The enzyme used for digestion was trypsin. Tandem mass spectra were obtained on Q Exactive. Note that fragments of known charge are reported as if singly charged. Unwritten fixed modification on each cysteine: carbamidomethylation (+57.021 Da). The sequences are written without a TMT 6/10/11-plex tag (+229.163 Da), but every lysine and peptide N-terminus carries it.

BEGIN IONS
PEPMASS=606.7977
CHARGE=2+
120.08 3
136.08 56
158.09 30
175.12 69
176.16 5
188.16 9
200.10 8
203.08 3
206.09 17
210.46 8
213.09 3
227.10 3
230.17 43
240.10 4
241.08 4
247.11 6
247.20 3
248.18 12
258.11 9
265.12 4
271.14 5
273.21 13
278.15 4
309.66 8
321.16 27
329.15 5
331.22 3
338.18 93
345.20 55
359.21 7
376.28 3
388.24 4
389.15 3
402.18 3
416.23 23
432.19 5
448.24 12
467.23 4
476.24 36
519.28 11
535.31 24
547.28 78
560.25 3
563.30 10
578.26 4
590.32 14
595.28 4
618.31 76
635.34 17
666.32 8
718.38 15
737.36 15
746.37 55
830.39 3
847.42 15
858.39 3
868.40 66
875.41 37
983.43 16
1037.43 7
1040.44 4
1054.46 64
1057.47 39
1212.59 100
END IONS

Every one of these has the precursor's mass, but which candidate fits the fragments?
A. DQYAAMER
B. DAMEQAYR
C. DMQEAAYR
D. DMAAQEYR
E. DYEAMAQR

Best fit: D

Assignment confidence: 0.99
Marked peaks: y1 175.12; y2 338.18; y3 467.23; y4 595.28; y5 666.32; y6 737.36; y7 868.40; b1 345.20; b2 476.24; b3 547.28; b4 618.31; b5 746.37; b6 875.41; y1-NH3 158.09; y2-NH3 321.16; y4-NH3 578.26; b6-NH3 858.39; a2 448.24; a3 519.28; a4 590.32; a5 718.38; a6 847.42; precursor 1212.59; internal AQ 200.10; internal MA 203.08; internal QE-H2O 240.10; internal QE 258.11; internal AAQ 271.14; internal AQE 329.15; internal MAAQ 402.18; imm(Y) 136.08; intact tag 230.17